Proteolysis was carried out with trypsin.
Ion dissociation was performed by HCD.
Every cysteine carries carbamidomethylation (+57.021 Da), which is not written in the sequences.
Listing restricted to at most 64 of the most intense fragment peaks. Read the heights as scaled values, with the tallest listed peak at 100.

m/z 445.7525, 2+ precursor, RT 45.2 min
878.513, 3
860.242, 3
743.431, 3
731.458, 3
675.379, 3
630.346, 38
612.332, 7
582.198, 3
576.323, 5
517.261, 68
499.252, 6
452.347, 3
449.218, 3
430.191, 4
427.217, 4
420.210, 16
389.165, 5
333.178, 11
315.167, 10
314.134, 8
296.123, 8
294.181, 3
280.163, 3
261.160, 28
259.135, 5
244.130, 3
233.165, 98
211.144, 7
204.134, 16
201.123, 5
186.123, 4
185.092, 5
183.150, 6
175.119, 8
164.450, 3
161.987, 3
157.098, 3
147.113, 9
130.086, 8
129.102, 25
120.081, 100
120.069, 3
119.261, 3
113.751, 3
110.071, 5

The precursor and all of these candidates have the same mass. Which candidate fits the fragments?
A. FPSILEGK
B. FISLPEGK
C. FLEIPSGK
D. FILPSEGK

D

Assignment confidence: near certain, 99%
Matched peaks:
mz,ion
147.11,y1
204.13,y2
333.18,y3
420.21,y4
517.26,y5
259.14,y5++
630.35,y6
743.43,y7
261.16,b2
129.10,y1-H2O
130.09,y1-NH3
186.12,y2-H2O
315.17,y3-H2O
499.25,y5-H2O
612.33,y6-H2O
233.17,a2
157.10,int. PS-CO
183.15,int. LP-CO
185.09,int. PS
211.14,int. LP
296.12,int. PSE-H2O
314.13,int. PSE
427.22,int. LPSE
120.08,Imm-F